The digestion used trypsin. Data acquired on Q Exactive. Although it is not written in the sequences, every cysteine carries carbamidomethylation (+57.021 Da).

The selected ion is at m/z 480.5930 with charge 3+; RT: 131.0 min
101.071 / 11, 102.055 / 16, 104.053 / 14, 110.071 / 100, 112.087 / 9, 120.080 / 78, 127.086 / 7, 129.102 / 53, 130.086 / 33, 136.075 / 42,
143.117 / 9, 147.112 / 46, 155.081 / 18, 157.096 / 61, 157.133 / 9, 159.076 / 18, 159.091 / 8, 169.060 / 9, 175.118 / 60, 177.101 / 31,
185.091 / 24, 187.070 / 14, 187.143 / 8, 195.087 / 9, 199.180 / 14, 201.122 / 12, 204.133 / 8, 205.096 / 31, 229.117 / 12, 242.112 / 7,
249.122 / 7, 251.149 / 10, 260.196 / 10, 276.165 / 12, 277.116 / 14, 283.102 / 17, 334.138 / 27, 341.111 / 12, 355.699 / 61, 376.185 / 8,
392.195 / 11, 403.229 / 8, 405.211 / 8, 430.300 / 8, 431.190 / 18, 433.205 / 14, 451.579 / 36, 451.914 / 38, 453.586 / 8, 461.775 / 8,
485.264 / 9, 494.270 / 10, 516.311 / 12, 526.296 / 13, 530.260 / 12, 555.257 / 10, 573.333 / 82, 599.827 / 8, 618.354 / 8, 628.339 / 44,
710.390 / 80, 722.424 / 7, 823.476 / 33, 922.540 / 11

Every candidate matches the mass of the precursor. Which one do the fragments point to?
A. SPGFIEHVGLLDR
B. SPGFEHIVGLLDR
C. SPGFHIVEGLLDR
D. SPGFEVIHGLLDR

Select D (SPGFEVIHGLLDR). Totals of matched b and y ions: 9 for A, 11 for B, 9 for C and 14 for D.

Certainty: 99%
Ions assigned: immonium E (102.055) | immonium H (110.071) | immonium R-NH3 (112.087) | immonium F (120.080) | internal PG-CO (127.086) | internal PG (155.081) | a2 (157.096) | y1 (175.118) | internal GF-CO (177.101) | b2 (185.091) | internal HG (195.087) | internal EV-CO (201.122) | internal GF (205.096) | internal EV (229.117) | b3 (242.112) | internal FE-CO (249.122) | internal IH (251.149) | internal FE (277.116) | internal GFE (334.138) | y6++ (355.699) | internal FEV (376.185) | y3 (403.229) | internal PGFE (431.190) | internal GFEV (433.205) | y12+++ (451.579) | y12+++ 13C (451.914) | y8++ (461.775) | y4 (516.311) | y9++ (526.296) | internal PGFEV (530.260) | y5 (573.333) | y10++ (599.827) | y11++ (628.339) | y6 (710.390) | y7 (823.476) | y8 (922.540)